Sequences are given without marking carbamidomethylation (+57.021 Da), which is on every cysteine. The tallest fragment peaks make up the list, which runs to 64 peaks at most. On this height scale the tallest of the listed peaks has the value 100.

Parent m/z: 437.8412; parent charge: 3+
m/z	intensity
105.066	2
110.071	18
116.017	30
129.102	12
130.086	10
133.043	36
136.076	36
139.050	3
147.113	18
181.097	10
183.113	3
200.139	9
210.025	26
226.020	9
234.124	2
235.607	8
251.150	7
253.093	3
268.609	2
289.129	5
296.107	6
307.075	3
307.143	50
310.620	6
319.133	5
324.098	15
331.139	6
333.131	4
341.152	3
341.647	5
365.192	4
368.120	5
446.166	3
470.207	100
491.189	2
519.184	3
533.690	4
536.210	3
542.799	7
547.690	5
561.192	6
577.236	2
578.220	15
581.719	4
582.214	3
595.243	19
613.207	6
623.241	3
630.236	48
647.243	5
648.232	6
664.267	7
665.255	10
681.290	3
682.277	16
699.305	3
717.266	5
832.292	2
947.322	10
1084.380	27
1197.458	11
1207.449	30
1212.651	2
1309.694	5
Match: NLHDDSCYCK
Posterior probability: 99%
PTMs: only the fixed ones
Chemical formula: C52H78N16O20S2
Calculated mass: 1310.5020 Da
Share of listed intensity explained: 71%
Backbone bonds with an ion: 9 of 9
From protein: Oxysterol-binding protein-related protein 3 (OSBPL3, Q9H4L5)
Position in protein: 710-719
Taxon: Homo sapiens
Fragment assignments:
y1 147.11
y2 307.14
y3 470.21
y3 2+ 235.61
y4 630.24
y5 717.27
y6 832.29
y7 947.32
y8 1084.38
y9 1197.46
b3 365.19
b5 595.24
b6 682.28
y1-H2O 129.10
y1-NH3 130.09
y4-NH3 613.21
y8-H2O 2+ 533.69
b5-H2O 577.24
b5-NH3 578.22
b6-H2O 664.27
b6-NH3 665.26
b6-NH3 2+ 333.13
a2 200.14
internal LH 251.15
internal HD 253.09
internal CY-CO 296.11
internal CY 324.10
internal HDD 368.12
imm. H 110.07
imm. C(cam) 133.04
imm. Y 136.08

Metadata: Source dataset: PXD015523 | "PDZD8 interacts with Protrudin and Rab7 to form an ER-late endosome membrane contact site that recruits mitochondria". The biological material was derived from Homo sapiens. The sample: strain: HCT116; material: cells; treatment: DSP crosslinking; extract: immunoprecipitation, on-bead tryptic digest. Peptides were generated by digestion with trypsin. Tandem mass spectra were obtained on Q Exactive Plus. Fragments with a clear isotope pattern were recalculated as singly charged ions.